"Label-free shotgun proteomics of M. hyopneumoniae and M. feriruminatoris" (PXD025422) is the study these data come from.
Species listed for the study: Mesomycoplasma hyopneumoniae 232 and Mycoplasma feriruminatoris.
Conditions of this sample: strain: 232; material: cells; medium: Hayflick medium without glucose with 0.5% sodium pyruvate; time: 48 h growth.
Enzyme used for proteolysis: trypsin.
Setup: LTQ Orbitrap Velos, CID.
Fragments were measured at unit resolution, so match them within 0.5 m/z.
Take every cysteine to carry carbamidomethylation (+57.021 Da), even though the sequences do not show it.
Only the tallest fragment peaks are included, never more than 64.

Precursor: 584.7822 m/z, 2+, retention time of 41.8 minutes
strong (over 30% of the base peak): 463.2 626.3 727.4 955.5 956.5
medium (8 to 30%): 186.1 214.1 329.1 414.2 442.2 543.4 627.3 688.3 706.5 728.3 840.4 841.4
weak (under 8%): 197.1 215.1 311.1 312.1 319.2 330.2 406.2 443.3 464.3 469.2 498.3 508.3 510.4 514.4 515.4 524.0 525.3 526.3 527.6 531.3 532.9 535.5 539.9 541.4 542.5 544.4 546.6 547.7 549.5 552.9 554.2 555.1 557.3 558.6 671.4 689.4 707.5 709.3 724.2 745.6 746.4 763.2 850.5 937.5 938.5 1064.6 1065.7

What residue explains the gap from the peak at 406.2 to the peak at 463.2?
The match is glycine (G): gap 57.0, residue mass 57.0.

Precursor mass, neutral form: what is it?
1167.550 Da. Working: subtract the proton mass 1.00728 from the m/z, then multiply by 2.

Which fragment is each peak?
955.5: y9 | 727.4: y7 | 626.3: y6 | 463.2: y5 | 956.5: y9 iso1 | 329.1: b3 | 728.3: y7 iso1 | 840.4: y8 | 214.1: b2 | 442.2: b4 | 186.1: a2 | 543.4: b5 | 688.3: b6-H2O | 627.3: y6 iso1 | 706.5: b6 | 841.4: y8 iso1 | 414.2: a4 | 406.2: y4 | 525.3: b5-H2O | 937.5: y9-H2O | 464.3: y5 iso1 | 544.4: b5 iso1 | 319.2: y3 | 197.1: b2-NH3 | 312.1: b3-NH3 | 746.4: b7-NH3 | 707.5: b6 iso1 | 850.5: b8 | 443.3: b4 iso1 | 709.3: y7-H2O | 311.1: b3-H2O | 515.4: a5

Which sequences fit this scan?
1) NVDITYGSGSR (prob. 99%)

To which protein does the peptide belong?
ABC transporter ATP-binding protein (FEF30_01510, A0ABD4SVG9, Mesomycoplasma hyopneumoniae), residues 48 to 58; number of other genes with the same peptide: 1.